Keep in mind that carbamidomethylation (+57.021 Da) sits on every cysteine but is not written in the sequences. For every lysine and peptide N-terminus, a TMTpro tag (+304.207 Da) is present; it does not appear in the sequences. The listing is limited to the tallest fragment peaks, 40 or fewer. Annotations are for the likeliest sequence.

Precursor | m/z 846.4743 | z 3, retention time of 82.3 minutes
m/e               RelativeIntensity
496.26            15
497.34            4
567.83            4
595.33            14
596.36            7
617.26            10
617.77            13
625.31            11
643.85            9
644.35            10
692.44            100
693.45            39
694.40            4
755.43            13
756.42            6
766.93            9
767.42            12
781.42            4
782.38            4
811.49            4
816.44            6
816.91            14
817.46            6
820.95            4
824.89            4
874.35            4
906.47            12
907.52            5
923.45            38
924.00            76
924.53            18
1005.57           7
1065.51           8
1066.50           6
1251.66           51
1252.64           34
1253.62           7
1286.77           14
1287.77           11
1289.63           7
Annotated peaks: y(3) (595.33), y(3) isotope (596.36), b(10)-H2O++ (617.26), y(10)++ (644.35), y(4) (692.44), b(4) (755.43), b(4) isotope (756.42), b(13)++ (767.42), b(14)++ (816.91), y(6) (906.47), y(6) isotope (907.52), b(16)++ (924.00), y(7) (1005.57), b(8) (1065.51), b(8) isotope (1066.50), b(10) (1251.66), b(10) isotope (1252.64), y(10) (1286.77), y(10) isotope (1287.77)
Match: ETGYPGGVSVPAIVDVPSGK (90%)
PTMs: only the fixed ones
Matched intensity: 66%
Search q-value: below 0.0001
Source protein: Glutathione S-transferase domain protein (KY5_7804c, A0A291QMN9)
Stretches of unproven order: E1-Y4, P5-V8, S9-V10, P11-I13, D15-V16, S18-K20

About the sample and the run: The origin of the sample is Streptomyces formicae. The sample: material: whole-cell biomass; medium: SFM agar; time: 5 days growth. The digestion used trypsin. The peptide ions were fragmented by CID; the mass spectrometer was Orbitrap Eclipse. Expect fragment mass errors of up to 0.5 m/z.